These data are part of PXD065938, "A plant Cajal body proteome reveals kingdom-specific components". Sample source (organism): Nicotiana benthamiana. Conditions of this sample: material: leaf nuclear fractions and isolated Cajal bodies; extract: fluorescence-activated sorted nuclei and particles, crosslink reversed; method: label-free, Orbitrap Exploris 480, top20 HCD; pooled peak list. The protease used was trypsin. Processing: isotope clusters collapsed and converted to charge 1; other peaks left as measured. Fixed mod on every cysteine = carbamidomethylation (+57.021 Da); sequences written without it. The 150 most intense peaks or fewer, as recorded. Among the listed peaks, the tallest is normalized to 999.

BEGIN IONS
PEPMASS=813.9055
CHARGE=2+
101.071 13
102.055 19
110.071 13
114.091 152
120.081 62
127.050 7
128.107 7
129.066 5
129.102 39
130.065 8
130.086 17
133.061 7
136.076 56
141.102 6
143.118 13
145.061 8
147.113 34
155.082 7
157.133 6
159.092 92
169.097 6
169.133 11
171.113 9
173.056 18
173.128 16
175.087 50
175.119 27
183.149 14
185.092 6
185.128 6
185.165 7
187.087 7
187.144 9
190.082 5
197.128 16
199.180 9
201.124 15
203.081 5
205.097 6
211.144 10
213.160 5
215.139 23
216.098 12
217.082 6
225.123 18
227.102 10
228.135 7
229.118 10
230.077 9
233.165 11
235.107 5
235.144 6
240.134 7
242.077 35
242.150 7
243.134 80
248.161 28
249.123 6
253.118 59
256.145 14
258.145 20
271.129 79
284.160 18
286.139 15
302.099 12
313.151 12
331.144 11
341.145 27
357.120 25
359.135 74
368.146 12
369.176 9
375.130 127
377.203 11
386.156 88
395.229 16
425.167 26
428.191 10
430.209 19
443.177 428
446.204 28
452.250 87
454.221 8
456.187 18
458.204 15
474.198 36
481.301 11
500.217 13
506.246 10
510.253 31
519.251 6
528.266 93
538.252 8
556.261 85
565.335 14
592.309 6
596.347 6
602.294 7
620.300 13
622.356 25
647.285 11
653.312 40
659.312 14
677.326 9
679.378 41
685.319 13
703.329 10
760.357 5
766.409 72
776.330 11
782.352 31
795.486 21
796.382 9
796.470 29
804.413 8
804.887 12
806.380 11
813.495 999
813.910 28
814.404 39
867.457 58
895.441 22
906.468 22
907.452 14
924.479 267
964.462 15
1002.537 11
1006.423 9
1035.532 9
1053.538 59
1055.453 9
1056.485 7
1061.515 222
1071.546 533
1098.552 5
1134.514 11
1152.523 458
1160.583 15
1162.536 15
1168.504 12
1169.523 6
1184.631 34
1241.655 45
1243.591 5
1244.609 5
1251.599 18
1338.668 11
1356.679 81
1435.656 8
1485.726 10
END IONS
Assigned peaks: imm(E) 102.055; a1 114.091; imm(F) 120.081; internal SG-H2O 127.050; y1-H2O 129.102; y1-NH3 130.086; internal GI-CO 143.118; internal SG 145.061; y1 147.113; internal GI 171.113; internal DG 173.056; internal FG 205.097; internal GGI 228.135; a2 243.134; y2 248.161; internal FT 249.123; b2-H2O 253.118; b2 271.129; internal DGI 286.139; internal EDG 302.099; b3-H2O 368.146; b3 386.156; y3 395.229; b4-H2O 425.167; b4 443.177; y4 452.250; a5 528.266; b5-H2O 538.252; b5 556.261; y5 565.335; y6 622.356; y7 679.378; b6-H2O 685.319; b6 703.329; b7 760.357; y8 766.409; p^2+ 813.910; p^2+ 13C 814.404; y9 867.457; y10-H2O 906.468; y10-NH3 907.452; y10 924.479; y11-H2O 1053.538; y11 1071.546; y12 1184.631; y13 1241.655; y14-H2O 1338.668; y14 1356.679; y15 1485.726
Ranked matches:
1. (+42.01)-VEDGIFGTSGGIGFTK - 75%
2. none of these - 25%
Precursor neutral mass: 1625.796 Da